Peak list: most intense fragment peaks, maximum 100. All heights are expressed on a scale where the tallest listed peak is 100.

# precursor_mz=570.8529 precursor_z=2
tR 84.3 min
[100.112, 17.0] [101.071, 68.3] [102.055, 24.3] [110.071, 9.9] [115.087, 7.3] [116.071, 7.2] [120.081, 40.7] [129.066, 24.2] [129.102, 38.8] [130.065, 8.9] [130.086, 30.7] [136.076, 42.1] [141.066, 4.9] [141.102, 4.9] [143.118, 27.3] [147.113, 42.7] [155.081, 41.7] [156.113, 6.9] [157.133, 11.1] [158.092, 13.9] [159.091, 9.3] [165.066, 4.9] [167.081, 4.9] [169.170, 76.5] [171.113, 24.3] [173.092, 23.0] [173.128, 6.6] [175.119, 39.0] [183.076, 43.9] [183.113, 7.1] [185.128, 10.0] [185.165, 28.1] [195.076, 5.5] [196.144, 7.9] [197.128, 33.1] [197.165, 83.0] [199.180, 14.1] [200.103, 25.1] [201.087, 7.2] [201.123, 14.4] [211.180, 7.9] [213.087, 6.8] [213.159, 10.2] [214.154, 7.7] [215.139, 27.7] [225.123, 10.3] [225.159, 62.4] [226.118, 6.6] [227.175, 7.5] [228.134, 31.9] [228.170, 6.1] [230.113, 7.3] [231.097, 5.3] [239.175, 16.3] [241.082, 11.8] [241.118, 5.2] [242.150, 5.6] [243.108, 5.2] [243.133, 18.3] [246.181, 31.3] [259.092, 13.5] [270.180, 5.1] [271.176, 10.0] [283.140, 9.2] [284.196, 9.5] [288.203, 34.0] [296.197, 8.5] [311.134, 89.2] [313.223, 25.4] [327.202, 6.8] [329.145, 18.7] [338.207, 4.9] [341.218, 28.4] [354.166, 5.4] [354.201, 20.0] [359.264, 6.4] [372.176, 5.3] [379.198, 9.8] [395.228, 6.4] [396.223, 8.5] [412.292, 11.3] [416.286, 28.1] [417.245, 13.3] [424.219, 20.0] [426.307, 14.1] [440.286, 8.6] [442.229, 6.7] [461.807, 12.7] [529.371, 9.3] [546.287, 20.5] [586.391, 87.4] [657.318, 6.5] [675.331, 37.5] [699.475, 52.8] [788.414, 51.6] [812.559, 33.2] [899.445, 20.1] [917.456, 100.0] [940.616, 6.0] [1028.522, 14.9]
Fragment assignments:
ion	m/z
y1 +K	147.113
y2 +V	246.181
y3 +L	359.264
y4 +G	416.286
y5 +L	529.371
y6 +G	586.391
y7 +L	699.475
y8 +L	812.559
y9 +Q	940.616
b2 +EA	201.087
b3 +Q	329.145
b4 +L	442.229
y1-H2O	129.102
y1-NH3	130.086
y2-H2O	228.170
b2-H2O	183.076
b3-H2O	311.134
b4-H2O	424.219
a1	102.055
a2	173.092
int GLG	228.134
int GLV	270.180
int LLG	284.196
int LGLG	341.218
imm Q	101.071
Proposed peptides: {"EAQLLGLGLVK": "firm, 99%"}
PTMs: none; Molecular formula: C52H93N13O15; Calculated monoisotopic mass: 1139.6914 Da; Precursor mass error: -0.1 ppm; Explained intensity: 35%; Backbone bonds with an ion: 9 of 10; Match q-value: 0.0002; Residues whose order the peaks leave open: E1-A2

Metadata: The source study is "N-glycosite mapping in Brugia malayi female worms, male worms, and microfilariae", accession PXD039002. Species sampled: Brugia malayi. Sample conditions: material: microfilariae; time: microfilariae; treatment: PNGase F deglycosylation in 18O water; extract: total tryptic peptides (no enrichment). The protease here was trypsin. Data were collected with HCD fragmentation on Q Exactive.